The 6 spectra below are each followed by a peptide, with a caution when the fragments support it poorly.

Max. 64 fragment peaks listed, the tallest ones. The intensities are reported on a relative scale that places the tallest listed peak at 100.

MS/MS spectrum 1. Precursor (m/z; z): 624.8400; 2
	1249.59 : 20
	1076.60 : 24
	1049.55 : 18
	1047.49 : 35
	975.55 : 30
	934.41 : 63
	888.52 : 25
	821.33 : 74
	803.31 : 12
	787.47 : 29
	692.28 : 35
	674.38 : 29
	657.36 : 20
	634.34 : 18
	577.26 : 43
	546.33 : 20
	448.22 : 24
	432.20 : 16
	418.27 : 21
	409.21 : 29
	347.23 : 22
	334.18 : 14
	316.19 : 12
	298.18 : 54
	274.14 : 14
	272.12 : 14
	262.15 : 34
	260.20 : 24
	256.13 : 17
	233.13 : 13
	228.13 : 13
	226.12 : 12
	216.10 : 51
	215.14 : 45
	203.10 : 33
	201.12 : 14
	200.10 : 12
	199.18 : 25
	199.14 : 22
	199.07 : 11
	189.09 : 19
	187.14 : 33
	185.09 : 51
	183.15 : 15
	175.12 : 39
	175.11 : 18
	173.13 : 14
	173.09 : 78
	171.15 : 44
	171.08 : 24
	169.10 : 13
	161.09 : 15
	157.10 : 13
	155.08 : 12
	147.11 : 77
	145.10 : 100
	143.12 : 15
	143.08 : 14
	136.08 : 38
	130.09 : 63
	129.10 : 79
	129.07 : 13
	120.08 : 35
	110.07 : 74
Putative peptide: TATSTLQQASLK
Chance of being right: 90%
Observed mass: 1247.665 Da
Peaks accounted for: {"a2": 145.10, "y1-18": 129.10, "b2": 173.09, "y1": 147.11, "y1-17": 130.09, "y9": 975.55, "y7": 787.47, "y6": 674.38, "y8": 888.52, "y10": 1076.60, "y2": 260.20, "y3": 347.23, "y4": 418.27, "y6-17": 657.36, "y5": 546.33, "b3": 274.14, "b2-18": 155.08}

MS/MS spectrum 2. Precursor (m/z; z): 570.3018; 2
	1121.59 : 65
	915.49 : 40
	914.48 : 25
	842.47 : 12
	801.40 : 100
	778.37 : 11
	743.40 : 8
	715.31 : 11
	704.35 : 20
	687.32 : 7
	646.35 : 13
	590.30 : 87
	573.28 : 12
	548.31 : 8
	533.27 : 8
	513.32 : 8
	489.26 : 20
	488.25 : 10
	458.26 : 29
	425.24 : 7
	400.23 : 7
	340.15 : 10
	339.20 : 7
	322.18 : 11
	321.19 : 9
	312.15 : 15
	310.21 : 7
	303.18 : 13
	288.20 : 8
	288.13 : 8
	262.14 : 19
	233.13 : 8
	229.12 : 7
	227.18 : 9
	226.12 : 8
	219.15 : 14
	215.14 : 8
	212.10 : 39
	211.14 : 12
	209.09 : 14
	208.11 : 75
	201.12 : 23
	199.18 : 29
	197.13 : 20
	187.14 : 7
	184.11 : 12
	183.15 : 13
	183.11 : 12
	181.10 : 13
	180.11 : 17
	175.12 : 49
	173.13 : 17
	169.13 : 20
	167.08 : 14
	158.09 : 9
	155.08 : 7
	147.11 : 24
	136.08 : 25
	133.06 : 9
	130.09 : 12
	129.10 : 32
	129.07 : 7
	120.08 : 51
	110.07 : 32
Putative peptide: QPLPNPW[Trp->Kynurenin]QR
Chance of being right: 70%
Observed mass: 1138.589 Da
Peaks accounted for: {"y6": 801.40, "y4": 590.30, "b2-18": 208.11, "y1": 175.12, "y7": 914.48, "y5": 704.35, "b2-17": 209.09, "y2": 303.18, "y4-17": 573.28, "b3-17": 322.18, "b3-18": 321.19, "y1-17": 158.09, "b2": 226.12, "b5-17": 533.27, "b3": 339.20, "y5-17": 687.32}

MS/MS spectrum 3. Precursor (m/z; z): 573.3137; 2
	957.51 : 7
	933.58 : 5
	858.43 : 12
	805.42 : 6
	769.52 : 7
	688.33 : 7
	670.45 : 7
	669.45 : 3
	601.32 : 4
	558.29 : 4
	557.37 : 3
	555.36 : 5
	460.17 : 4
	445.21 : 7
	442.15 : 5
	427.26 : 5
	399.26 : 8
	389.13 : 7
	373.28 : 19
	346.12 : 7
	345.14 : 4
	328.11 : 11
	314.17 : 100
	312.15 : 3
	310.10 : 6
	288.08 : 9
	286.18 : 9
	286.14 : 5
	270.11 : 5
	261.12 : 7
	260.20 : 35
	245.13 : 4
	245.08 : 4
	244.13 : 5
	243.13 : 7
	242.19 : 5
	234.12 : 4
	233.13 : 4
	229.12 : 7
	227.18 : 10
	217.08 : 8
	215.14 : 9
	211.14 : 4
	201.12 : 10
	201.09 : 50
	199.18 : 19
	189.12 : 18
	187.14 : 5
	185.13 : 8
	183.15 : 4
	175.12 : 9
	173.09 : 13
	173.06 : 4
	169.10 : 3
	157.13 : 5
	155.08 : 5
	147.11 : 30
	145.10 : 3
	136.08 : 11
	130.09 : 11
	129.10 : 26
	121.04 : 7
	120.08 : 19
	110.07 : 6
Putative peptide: KDPFAELGVLG
Chance of being right: 60%
Observed mass: 1144.613 Da
Peaks accounted for: {"imm. F": 120.08, "y2": 189.12, "b8": 858.43, "b9": 957.51, "b6": 688.33, "b2": 244.13}

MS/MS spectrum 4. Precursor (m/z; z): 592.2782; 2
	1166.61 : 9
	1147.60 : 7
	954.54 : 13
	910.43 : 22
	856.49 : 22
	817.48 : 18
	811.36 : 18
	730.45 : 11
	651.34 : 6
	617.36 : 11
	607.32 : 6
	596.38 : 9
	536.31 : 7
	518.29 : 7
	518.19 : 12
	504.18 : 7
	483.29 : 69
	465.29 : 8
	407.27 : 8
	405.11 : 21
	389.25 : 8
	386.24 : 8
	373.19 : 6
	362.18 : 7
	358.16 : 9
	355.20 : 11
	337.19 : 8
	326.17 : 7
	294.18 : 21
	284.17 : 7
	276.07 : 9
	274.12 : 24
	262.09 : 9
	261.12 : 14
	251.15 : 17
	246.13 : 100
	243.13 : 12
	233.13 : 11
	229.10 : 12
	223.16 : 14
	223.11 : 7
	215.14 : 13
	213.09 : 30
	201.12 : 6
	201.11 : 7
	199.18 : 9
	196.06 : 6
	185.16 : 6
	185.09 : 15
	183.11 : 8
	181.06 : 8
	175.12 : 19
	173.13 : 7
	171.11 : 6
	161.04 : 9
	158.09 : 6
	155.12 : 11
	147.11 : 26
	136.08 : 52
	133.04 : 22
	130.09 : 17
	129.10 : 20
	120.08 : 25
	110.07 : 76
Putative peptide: C[Carbamidomethyl]LVC[Carbamidomethyl]DELFK
Chance of being right: 99%
Observed mass: 1182.542 Da
Peaks accounted for: {"a2": 246.13, "y1": 147.11, "imm. F": 120.08, "b2": 274.12, "a1": 133.04, "y7": 910.43, "y2": 294.18, "int(C[Carbamidomethyl]DE)": 405.11, "y1-18": 129.10, "y6": 811.36, "y1-17": 130.09, "int(C[Carbamidomethyl]DEL)": 518.19, "int(DEL)": 358.16, "y3": 407.27, "y5(2+)": 326.17, "y4": 536.31, "y4-18": 518.29, "int(VC[Carbamidomethyl]DE)": 504.18, "y5": 651.34, "b3": 373.19}

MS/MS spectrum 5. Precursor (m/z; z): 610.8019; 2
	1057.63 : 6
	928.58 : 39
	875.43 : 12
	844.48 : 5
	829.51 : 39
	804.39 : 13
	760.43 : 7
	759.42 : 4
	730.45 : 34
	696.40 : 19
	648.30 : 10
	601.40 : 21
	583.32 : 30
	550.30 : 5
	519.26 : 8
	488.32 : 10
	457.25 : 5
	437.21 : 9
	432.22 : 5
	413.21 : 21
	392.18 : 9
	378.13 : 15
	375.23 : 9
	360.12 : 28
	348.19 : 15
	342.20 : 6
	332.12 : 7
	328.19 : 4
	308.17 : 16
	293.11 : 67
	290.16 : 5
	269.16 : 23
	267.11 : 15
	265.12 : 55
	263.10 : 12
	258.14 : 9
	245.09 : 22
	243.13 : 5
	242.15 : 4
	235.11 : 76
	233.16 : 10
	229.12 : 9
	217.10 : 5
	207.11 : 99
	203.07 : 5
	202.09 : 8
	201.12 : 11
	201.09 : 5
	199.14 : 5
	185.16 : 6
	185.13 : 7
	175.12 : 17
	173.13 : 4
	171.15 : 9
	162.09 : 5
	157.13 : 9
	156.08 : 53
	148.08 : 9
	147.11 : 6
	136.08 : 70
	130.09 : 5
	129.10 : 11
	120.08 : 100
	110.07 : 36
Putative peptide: [Formyl]-FSDFLGLHEK
Chance of being right: 75%
Observed mass: 1219.589 Da
Peaks accounted for: {"imm. F": 120.08, "a2": 235.11, "imm. H": 110.07, "y5": 583.32, "b3-18": 360.12, "b2-18": 245.09, "y3": 413.21, "y6": 696.40, "int(GLH)": 308.17, "b3": 378.13, "b2": 263.10, "y1-18": 129.10, "int(GLHE)": 437.21, "y2-18": 258.14, "a1": 148.08, "y1": 147.11, "y1-17": 130.09}

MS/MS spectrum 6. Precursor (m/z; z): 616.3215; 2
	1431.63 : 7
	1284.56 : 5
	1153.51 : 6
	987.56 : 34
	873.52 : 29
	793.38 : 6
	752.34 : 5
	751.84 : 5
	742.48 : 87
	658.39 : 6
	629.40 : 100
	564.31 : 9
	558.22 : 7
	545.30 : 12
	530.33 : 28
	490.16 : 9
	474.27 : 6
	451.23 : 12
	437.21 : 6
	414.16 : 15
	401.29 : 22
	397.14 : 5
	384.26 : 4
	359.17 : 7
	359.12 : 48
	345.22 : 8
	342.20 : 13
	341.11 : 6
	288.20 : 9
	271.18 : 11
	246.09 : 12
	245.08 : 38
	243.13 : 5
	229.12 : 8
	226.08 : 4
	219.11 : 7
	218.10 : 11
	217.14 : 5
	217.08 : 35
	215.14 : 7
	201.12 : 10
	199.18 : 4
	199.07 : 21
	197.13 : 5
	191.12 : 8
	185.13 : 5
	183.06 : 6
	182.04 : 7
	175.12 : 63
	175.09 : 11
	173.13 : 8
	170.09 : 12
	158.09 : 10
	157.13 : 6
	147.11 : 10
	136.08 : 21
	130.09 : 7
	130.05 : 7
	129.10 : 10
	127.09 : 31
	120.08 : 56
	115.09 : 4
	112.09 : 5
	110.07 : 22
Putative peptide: N[Deamidated]ENMIVEIIR
Chance of being right: 99%
Observed mass: 1230.628 Da
Peaks accounted for: {"y5": 629.40, "y6": 742.48, "y1": 175.12, "b3": 359.12, "b2": 245.08, "a2": 217.08, "y8": 987.56, "y7": 873.52, "y4": 530.33, "y3": 401.29, "int(IVE)": 342.20, "int(NM)": 246.09, "int(NM-28)": 218.10, "y2-17": 271.18, "y1-17": 158.09, "int(VE-28)": 201.12, "y2": 288.20, "b4": 490.16, "int(VE)": 229.12, "int(EI-28)": 215.14, "int(NMI)": 359.17, "b3-18": 341.11, "int(EI)": 243.13, "imm. R-17": 112.09, "y3-17": 384.26}

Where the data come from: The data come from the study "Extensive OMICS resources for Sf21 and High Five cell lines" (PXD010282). The study's record names Spodoptera frugiperda and Trichoplusia ni. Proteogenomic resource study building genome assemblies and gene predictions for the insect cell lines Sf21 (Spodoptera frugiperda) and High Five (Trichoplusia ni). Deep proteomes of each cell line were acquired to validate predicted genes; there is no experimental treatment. The peptides come from proteins digested with trypsin. The peak lists were processed by MaxQuant, which moves fragments of known charge to their 1+ m/z.